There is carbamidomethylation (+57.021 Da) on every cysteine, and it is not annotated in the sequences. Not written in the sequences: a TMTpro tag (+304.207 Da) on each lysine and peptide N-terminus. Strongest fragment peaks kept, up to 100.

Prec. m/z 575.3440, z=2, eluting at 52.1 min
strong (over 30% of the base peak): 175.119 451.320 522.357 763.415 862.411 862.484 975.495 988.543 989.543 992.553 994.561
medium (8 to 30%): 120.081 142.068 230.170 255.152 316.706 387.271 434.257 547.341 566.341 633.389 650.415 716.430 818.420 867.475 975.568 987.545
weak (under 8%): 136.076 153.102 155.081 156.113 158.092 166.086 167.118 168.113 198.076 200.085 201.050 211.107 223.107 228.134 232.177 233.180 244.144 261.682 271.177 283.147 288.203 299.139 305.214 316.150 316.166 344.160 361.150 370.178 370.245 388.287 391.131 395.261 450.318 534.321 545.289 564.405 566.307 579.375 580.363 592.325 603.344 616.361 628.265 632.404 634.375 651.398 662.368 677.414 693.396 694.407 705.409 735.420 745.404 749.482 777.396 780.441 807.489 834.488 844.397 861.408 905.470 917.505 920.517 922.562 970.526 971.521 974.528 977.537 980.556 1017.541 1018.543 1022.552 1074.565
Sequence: ELSEVLR, 50% or ELSEVIR, 50%
The I/L forms fit the peaks equally well.
Fragment annotation, taking the likeliest candidate: 158.092: y1-NH3, 175.119: y1, 271.177: y2-NH3, 288.203: y2, 305.214: whole tag, 316.150: internal SEV, 370.245: y3-NH3, 387.271: y3, 434.257: b1, 547.341: b2, 566.341: precursor-H2O++, 603.344: y5, 616.361: b3-H2O, 634.375: b3, 716.430: y6, 735.420: a4, 745.404: b4-H2O, 763.415: b4, 834.488: a5, 862.484: b5, 975.568: b6

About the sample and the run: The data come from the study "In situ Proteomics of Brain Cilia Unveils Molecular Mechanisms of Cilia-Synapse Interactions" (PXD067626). This sample is of Mus musculus origin. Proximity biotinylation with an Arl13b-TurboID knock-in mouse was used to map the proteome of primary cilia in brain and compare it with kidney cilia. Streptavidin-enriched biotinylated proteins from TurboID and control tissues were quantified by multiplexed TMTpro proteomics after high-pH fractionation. Digest: trypsin. The peptide ions were fragmented by HCD.